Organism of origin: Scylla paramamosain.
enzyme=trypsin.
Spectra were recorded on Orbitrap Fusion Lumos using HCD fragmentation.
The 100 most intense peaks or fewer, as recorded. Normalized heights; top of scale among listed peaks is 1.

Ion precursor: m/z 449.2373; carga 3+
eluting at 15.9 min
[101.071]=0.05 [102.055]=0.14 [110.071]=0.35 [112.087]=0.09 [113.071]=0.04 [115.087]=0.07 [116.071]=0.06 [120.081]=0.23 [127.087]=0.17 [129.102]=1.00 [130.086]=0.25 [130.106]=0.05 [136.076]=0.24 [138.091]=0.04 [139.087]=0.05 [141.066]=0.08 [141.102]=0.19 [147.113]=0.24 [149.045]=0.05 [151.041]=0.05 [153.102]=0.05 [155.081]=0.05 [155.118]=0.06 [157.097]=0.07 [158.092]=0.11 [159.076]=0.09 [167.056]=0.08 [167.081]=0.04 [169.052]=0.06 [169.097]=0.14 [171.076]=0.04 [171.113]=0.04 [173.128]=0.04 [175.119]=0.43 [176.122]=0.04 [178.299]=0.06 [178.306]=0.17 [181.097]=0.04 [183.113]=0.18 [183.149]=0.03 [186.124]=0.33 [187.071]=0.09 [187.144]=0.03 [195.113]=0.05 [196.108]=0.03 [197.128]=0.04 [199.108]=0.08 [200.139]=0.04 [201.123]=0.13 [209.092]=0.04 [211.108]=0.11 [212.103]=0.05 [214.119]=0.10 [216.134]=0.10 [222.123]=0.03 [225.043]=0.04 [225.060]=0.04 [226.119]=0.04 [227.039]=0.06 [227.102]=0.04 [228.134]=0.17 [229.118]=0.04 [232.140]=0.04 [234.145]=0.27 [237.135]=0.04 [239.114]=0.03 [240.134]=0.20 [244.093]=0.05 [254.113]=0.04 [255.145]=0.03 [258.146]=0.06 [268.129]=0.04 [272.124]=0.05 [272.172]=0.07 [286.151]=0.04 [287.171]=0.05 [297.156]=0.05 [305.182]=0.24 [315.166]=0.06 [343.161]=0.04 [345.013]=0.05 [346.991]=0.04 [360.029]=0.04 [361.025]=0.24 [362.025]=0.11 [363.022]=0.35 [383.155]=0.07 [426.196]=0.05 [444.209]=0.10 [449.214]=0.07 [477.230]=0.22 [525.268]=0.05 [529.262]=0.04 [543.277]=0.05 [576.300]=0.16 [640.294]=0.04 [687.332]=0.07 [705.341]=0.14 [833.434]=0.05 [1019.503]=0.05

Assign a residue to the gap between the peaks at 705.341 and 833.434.
Subtraction gives 128.093, which matches the residue mass of lysine (K) (128.095).

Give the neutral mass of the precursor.
1344.690 Da, where the mass equals 3 times (m/z − 1.00728).

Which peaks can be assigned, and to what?
147.113: y1; 234.145: y2; 305.182: y3; 477.230: y5; 576.300: y6; 705.341: y7; 833.434: y8; 1019.503: y10; 228.134: b2; 129.102: y1-H2O; 130.086: y1-NH3; 216.134: y2-H2O; 287.171: y3-H2O; 687.332: y7-H2O; 211.108: b2-NH3; 200.139: a2; 244.093: int. GDA; 272.124: int. VGD; 297.156: int. GEK-H2O; 315.166: int. GEK; 343.161: int. VGDA; 444.209: int. GEKE; 102.055: immonium E; 130.106: y1-H2O isotope

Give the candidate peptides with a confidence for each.
INVGEKEVGDASK, 0.99